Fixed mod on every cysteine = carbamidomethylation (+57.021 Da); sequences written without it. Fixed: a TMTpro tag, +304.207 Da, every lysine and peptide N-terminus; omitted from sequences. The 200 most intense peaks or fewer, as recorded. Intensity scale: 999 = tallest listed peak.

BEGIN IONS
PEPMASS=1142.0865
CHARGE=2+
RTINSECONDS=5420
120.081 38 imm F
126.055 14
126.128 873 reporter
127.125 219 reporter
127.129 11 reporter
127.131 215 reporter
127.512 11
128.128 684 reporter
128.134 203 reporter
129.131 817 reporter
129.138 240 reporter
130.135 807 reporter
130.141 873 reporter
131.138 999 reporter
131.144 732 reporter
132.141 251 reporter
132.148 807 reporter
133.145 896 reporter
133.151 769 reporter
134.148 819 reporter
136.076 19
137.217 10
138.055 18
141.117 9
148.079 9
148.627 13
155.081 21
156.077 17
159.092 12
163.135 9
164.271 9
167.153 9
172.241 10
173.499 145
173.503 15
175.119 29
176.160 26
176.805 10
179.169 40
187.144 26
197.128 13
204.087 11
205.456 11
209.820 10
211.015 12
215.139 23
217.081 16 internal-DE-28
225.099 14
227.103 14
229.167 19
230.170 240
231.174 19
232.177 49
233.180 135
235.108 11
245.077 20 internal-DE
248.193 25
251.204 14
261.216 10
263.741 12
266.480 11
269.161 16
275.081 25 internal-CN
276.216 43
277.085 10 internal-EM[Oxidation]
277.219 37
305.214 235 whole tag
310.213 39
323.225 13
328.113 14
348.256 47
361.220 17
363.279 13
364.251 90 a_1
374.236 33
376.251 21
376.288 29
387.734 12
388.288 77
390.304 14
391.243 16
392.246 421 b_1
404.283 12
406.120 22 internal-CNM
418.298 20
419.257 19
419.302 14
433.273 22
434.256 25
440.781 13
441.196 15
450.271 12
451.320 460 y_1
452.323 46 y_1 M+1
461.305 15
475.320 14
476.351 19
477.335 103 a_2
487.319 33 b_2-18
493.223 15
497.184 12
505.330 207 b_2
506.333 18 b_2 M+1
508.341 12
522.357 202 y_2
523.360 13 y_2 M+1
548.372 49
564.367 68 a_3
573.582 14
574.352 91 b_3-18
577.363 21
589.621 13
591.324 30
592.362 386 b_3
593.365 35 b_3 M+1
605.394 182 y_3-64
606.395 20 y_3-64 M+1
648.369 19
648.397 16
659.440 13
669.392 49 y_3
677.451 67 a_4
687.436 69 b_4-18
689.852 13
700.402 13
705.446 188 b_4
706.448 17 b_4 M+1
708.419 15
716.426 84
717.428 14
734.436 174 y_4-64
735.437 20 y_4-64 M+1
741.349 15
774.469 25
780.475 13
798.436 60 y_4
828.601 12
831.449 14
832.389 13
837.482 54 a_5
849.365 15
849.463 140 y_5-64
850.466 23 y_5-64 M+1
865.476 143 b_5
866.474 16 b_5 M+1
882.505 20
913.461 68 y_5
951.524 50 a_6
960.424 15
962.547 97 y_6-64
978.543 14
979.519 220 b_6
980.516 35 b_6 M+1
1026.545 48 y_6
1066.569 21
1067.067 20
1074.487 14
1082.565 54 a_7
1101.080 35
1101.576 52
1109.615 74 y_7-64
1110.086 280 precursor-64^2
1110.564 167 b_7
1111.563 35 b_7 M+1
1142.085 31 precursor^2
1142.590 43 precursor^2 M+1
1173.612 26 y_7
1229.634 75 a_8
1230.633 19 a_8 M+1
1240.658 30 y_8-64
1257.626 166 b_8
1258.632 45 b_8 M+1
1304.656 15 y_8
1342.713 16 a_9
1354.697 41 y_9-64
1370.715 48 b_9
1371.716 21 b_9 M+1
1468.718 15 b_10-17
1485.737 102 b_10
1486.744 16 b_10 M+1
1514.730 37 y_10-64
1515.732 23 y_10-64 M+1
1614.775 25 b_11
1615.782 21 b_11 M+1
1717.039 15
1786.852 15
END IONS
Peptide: SLSLCNMFLDEM[Oxidation]AK
Estimated probability: 99%
Modified residues: oxidation on M12
Molecular formula: C86[13C]14H165N19[15N]4O30S3
Theoretical neutral mass: 2282.1606 Da
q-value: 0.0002
Neutral mass: 2282.158 Da
Order taken from the database: none

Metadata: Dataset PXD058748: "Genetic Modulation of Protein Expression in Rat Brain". The sample originates from Rattus norvegicus. Recorded for this sample: material: whole brain. Enzymatic digestion was performed using trypsin. The peptide ions were fragmented by HCD; the mass spectrometer was Orbitrap Fusion.